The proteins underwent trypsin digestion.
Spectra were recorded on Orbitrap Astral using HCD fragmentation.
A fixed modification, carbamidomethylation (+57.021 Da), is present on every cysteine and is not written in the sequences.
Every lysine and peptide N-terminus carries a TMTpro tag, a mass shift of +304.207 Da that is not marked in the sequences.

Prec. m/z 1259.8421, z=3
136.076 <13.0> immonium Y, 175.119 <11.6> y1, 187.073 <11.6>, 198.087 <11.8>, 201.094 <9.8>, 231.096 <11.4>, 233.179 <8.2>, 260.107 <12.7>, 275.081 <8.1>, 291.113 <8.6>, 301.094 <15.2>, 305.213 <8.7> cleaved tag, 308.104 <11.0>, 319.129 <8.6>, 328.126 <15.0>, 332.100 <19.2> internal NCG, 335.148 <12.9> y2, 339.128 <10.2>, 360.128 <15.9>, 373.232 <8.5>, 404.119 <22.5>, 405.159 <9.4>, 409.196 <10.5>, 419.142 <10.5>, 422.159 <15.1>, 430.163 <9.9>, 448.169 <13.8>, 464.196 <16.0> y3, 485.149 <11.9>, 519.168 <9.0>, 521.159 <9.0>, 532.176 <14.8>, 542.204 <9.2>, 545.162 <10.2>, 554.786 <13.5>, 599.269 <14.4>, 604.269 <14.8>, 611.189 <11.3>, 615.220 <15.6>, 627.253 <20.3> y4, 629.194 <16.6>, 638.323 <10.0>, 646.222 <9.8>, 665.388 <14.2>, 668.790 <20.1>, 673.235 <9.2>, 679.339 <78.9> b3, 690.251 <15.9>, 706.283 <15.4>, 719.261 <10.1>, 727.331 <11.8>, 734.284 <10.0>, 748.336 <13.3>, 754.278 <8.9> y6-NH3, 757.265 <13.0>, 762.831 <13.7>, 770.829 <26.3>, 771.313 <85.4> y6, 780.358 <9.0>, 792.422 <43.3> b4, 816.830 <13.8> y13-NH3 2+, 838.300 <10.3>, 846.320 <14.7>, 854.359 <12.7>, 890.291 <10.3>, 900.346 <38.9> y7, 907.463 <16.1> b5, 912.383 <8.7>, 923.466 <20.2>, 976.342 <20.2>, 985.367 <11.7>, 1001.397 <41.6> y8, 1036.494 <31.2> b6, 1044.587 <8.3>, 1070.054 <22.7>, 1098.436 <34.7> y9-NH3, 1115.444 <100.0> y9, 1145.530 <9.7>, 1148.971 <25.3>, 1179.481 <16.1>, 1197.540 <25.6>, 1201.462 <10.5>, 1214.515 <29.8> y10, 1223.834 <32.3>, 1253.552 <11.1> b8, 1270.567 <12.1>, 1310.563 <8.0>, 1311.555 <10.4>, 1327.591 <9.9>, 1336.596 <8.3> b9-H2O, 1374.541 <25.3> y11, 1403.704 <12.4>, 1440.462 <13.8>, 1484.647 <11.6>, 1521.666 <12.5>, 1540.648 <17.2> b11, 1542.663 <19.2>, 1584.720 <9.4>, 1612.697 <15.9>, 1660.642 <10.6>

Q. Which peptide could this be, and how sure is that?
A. CVDIDECGTEGANCGADQFCVNTEGSYECR
Confidence in the match: 0.99